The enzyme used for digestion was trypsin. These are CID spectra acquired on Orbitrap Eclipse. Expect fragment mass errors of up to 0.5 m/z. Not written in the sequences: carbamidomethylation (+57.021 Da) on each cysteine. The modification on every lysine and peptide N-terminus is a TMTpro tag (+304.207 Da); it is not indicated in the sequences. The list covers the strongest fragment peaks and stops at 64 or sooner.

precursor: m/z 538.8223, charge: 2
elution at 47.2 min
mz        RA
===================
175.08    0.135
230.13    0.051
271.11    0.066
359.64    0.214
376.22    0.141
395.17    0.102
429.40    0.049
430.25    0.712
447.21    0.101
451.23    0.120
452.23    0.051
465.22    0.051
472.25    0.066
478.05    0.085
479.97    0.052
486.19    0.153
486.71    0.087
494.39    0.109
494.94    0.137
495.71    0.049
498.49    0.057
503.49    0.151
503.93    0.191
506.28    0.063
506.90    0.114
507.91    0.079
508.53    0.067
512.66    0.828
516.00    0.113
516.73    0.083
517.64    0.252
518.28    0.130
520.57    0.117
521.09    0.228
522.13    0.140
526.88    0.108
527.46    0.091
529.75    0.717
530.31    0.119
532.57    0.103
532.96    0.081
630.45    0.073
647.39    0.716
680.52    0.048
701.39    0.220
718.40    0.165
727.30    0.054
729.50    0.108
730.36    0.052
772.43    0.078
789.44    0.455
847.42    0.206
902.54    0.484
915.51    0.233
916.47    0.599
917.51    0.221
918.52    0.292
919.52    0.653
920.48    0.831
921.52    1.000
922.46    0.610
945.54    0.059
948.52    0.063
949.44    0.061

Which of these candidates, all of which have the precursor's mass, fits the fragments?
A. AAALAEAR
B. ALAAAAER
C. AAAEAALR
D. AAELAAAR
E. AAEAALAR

Option C. The b and y ion matches total 7 for A, 5 for B, 12 for C, 6 for D and 10 for E.

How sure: 0.99
Peaks accounted for: 175.08 (y1), 376.22 (b1), 429.40 (b2-H2O), 430.25 (y4), 447.21 (b2), 518.28 (b3), 529.75 (precursor-H2O²⁺), 630.45 (y6), 647.39 (b4), 701.39 (y7), 718.40 (b5), 772.43 (b6-NH3), 789.44 (b6), 902.54 (b7)